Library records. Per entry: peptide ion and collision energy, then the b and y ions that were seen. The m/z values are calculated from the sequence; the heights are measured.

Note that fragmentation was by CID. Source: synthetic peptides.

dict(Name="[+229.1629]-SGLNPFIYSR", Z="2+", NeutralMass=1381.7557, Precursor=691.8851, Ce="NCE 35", ms2={262.1510: (2, "y2"), 317.2022: (9, "b1"), 374.2237: (12, "b2"), 391.7134: (2, "y6++"), 425.2143: (9, "y3"), 487.3078: (23, "b3"), 505.2769: (1, "y8++"), 538.2984: (7, "y4"), 601.3507: (100, "b4"), 685.3668: (1, "y5"), 698.4034: (4, "b5"), 782.4196: (57, "y6"), 845.4719: (51, "b6"), 896.4625: (33, "y7"), 958.5559: (59, "b7"), 1009.5466: (9, "y8"), 1066.5680: (33, "y9"), 1121.6193: (19, "b8"), 1208.6512: (18, "b9")})

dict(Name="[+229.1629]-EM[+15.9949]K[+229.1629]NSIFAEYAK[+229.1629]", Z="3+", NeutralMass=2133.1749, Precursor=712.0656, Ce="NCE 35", ms2={359.2128: (8, "b1"), 376.2757: (24, "y1"), 432.2567: (2, "b3++"), 447.3128: (38, "y2"), 489.2781: (5, "b4++"), 532.7942: (27, "b5++"), 589.3362: (59, "b6++"), 610.3762: (59, "y3"), 662.8704: (66, "b7++"), 698.3890: (47, "b8++"), 739.4188: (33, "y4"), 762.9103: (82, "b9++"), 810.4559: (39, "y5"), 814.9742: (8, "y10++"), 844.4419: (46, "b10++"), 879.9604: (26, "b11++"), 888.4919: (13, "y11++"), 957.5243: (100, "y6"), 1070.6084: (5, "y7"), 1157.6404: (3, "y8"), 1177.6652: (2, "b6"), 1271.6833: (2, "y9")})

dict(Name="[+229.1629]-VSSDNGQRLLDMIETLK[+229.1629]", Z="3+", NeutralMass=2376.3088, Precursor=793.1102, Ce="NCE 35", ms2={329.2386: (5, "b1"), 376.2757: (10, "y1"), 416.2707: (3, "b2"), 489.3598: (6, "y2"), 503.3027: (3, "b3"), 537.2805: (5, "b8++"), 590.4075: (11, "y3"), 593.8225: (2, "b9++"), 618.3297: (50, "b4"), 650.3646: (5, "b10++"), 707.8781: (100, "b11++"), 719.4501: (10, "y4"), 730.9390: (2, "y10++"), 732.3726: (3, "b5"), 773.3983: (3, "b12++"), 823.4791: (3, "y12++"), 829.9403: (3, "b13++"), 832.5341: (5, "y5"), 880.5005: (43, "y13++"), 894.4616: (7, "b14++"), 917.4526: (2, "b7"), 938.0140: (3, "y14++"), 944.9854: (2, "b15++"), 963.5746: (42, "y6"), 981.5300: (3, "y15++"), 1001.5275: (5, "b16++"), 1025.0460: (15, "y16++"), 1073.5537: (1, "b8"), 1078.6016: (4, "y7"), 1191.6857: (2, "y8"), 1304.7697: (2, "y9"), 1414.7488: (1, "b11")})

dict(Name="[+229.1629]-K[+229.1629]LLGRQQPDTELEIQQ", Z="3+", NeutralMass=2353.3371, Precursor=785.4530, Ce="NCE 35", ms2={275.1350: (2, "y2"), 388.2191: (1, "y3"), 641.9216: (8, "b7++"), 742.8706: (2, "y12++"), 747.9615: (26, "b9++"), 798.4853: (2, "b10++"), 860.4360: (2, "y7"), 863.0066: (14, "b11++"), 919.5486: (20, "b12++"), 975.4630: (2, "y8"), 984.0699: (100, "b13++"), 1026.7188: (4, "b5"), 1040.6119: (94, "b14++"), 1072.5157: (1, "y9"), 1104.6412: (57, "b15++")})

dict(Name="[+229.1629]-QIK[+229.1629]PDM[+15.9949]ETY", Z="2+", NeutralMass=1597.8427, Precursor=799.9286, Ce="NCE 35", ms2={358.2288: (6, "b1"), 471.3128: (6, "b2"), 520.8289: (100, "b5++"), 559.2068: (2, "y4"), 594.3466: (2, "b6++"), 658.8679: (17, "b7++"), 709.3917: (16, "b8++"), 771.2866: (8, "y6"), 828.5707: (15, "b3"), 1040.6505: (6, "b5"), 1128.5444: (4, "y7"), 1241.6285: (3, "y8")})

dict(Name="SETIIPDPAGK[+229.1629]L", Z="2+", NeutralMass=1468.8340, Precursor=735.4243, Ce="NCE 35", ms2={318.1296: (2, "b3"), 431.2137: (11, "b4"), 463.7791: (6, "y7++"), 520.3211: (8, "y8++"), 544.2977: (21, "b5"), 546.3813: (3, "y3"), 576.8631: (2, "y9++"), 627.3870: (3, "y10++"), 641.3505: (1, "b6"), 669.8770: (16, "b11++"), 691.9083: (15, "y11++"), 714.4711: (16, "y5"), 829.4981: (1, "y6"), 924.4673: (1, "b9"), 926.5508: (100, "y7"), 1039.6349: (8, "y8")})

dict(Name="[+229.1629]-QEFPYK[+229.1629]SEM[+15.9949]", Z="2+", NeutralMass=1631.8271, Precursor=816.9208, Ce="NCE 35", ms2={358.2288: (18, "b1"), 487.2714: (50, "b2"), 626.3605: (38, "b6++"), 634.3398: (52, "b3"), 669.8765: (20, "b7++"), 731.3926: (2, "b4"), 734.3978: (100, "b8++"), 739.3857: (9, "y4"), 894.4559: (7, "b5"), 902.4491: (3, "y5"), 999.5018: (38, "y6"), 1146.5703: (29, "y7"), 1251.7137: (2, "b6"), 1275.6129: (10, "y8")})

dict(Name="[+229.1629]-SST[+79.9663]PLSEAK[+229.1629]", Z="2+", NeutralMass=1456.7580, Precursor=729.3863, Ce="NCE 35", ms2={317.2022: (2, "b1"), 376.2757: (3, "y1"), 404.2343: (1, "b2"), 447.3128: (7, "y2"), 576.3555: (3, "y3"), 585.2483: (7, "b3"), 663.3875: (7, "y4"), 682.3010: (1, "b4"), 795.3851: (3, "b5"), 873.5243: (100, "y6"), 1011.4597: (1, "b7"), 1082.4968: (2, "b8")})

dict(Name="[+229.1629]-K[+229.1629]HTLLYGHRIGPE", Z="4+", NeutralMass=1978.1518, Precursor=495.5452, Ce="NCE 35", ms2={148.0604: (1, "y1"), 242.1672: (1, "b2+++"), 245.1132: (13, "y2"), 275.8498: (4, "b3+++"), 294.2177: (5, "b1++"), 302.1347: (4, "y3"), 310.1594: (1, "y8+++"), 313.5444: (8, "b4+++"), 347.8541: (1, "y9+++"), 351.2391: (13, "b5+++"), 354.6930: (27, "y6++"), 362.7471: (7, "b2++"), 383.2037: (19, "y7++"), 385.5487: (1, "y10+++"), 405.5936: (8, "b6+++"), 413.2710: (24, "b3++"), 415.2187: (7, "y4"), 419.2313: (2, "y11+++"), 424.6007: (6, "b7+++"), 464.7354: (25, "y8++"), 464.9176: (8, "y12+++"), 469.8130: (70, "b4++"), 470.2870: (46, "b8+++"), 521.2775: (16, "y9++"), 522.3207: (63, "b9+++"), 526.3550: (63, "b5++"), 560.0154: (18, "b10+++"), 571.3198: (18, "y5"), 577.8195: (45, "y10++"), 579.0226: (97, "b11+++"), 587.4281: (5, "b1"), 607.8867: (100, "b6++"), 611.3735: (12, "b12+++"), 628.3433: (4, "y11++"), 636.3975: (45, "b7++"), 696.8727: (4, "y12++"), 704.9269: (3, "b8++"), 708.3787: (17, "y6"), 765.4002: (28, "y7"), 928.4636: (12, "y8"), 1041.5476: (3, "y9")})

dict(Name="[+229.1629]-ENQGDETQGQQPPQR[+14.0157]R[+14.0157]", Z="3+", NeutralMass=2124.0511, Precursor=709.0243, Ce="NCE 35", ms2={292.6850: (2, "y4++"), 341.2114: (11, "y5++"), 359.2514: (7, "y2"), 405.2407: (3, "y6++"), 473.2557: (6, "b2"), 497.7807: (6, "y8++"), 561.8100: (4, "y9++"), 584.3627: (3, "y4"), 601.3143: (8, "b3"), 612.3338: (29, "y10++"), 658.3358: (8, "b4"), 676.8551: (100, "y11++"), 681.4155: (13, "y5"), 734.3686: (2, "y12++"), 762.8793: (8, "y13++"), 773.3627: (46, "b5"), 809.4741: (2, "y6"), 826.9086: (13, "y14++"), 883.9301: (15, "y15++"), 902.4053: (25, "b6"), 968.9692: (10, "b15++"), 1003.4530: (9, "b7"), 1131.5116: (6, "b8"), 1188.5331: (3, "b9"), 1316.5916: (3, "b10"), 1444.6501: (5, "b11")})

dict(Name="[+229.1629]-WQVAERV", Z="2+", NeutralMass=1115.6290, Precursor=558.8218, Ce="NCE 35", ms2={274.1874: (31, "y2"), 287.1714: (2, "y5++"), 351.2007: (3, "y6++"), 403.2299: (3, "y3"), 416.2495: (23, "b1"), 474.2671: (16, "y4"), 500.2823: (100, "b6++"), 544.3081: (32, "b2"), 573.3355: (10, "y5"), 643.3765: (47, "b3"), 701.3940: (27, "y6"), 714.4136: (38, "b4"), 843.4562: (77, "b5")})

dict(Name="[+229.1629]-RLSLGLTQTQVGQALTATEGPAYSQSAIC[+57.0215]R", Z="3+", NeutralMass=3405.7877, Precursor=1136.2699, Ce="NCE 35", ms2={386.2713: (1, "b1"), 448.2337: (1, "y3"), 499.3554: (1, "b2"), 519.2708: (2, "y4"), 576.7770: (3, "y10++"), 586.3874: (2, "b3"), 600.3691: (3, "b9++"), 605.2877: (2, "y11++"), 606.3028: (8, "y5"), 664.3984: (12, "b10++"), 699.4715: (4, "b4"), 713.9326: (14, "b11++"), 734.3614: (6, "y6"), 742.4434: (3, "b12++"), 755.8514: (2, "y14++"), 756.4929: (2, "b5"), 806.4726: (28, "b13++"), 821.3934: (20, "y7"), 841.9912: (25, "b14++"), 862.9172: (1, "y16++"), 869.5770: (6, "b6"), 898.4358: (39, "y17++"), 949.0571: (21, "b16++"), 962.4651: (4, "y18++"), 970.6247: (6, "b7"), 984.4567: (29, "y8"), 990.9758: (3, "y19++"), 1035.0995: (11, "b18++"), 1040.5100: (4, "y20++"), 1055.4939: (5, "y9"), 1098.6832: (7, "b8"), 1099.6207: (100, "b19++"), 1104.5393: (38, "y21++"), 1128.1315: (5, "b20++"), 1152.5466: (29, "y10"), 1155.0631: (4, "y22++"), 1176.6578: (2, "b21++"), 1199.7310: (3, "b9"), 1209.5681: (60, "y11"), 1212.1764: (14, "b22++"), 1269.6163: (2, "y24++"), 1293.7081: (22, "b23++"), 1327.7896: (6, "b10"), 1337.2241: (6, "b24++"), 1338.6107: (23, "y12"), 1401.2534: (8, "b25++"), 1411.2111: (2, "y27++"), 1426.8579: (13, "b11"), 1439.6583: (30, "y13"), 1444.7694: (4, "b26++"), 1454.7271: (1, "y28++"), 1480.2880: (4, "b27++"), 1483.8794: (3, "b12"), 1510.6954: (20, "y14"), 1536.8300: (10, "b28++"), 1611.7432: (24, "y15"), 1616.8453: (10, "b29++"), 1682.9751: (5, "b14"), 1724.8273: (7, "y16"), 1795.8644: (9, "y17"), 1897.1068: (3, "b16"), 1968.1439: (3, "b17"), 1980.9443: (7, "y19")})

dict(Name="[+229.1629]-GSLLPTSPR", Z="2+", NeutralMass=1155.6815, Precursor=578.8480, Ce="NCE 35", ms2={175.1190: (4, "y1"), 230.6293: (11, "y4++"), 272.1717: (9, "y2"), 287.1917: (6, "b1"), 359.2037: (4, "y3"), 374.2237: (15, "b2"), 460.2514: (3, "y4"), 487.3078: (49, "b3"), 557.3042: (89, "y5"), 600.3918: (100, "b4"), 670.3882: (17, "y6"), 697.4446: (3, "b5"), 783.4723: (11, "y7"), 798.4922: (19, "b6"), 870.5043: (10, "y8"), 885.5243: (33, "b7"), 982.5771: (4, "b8")})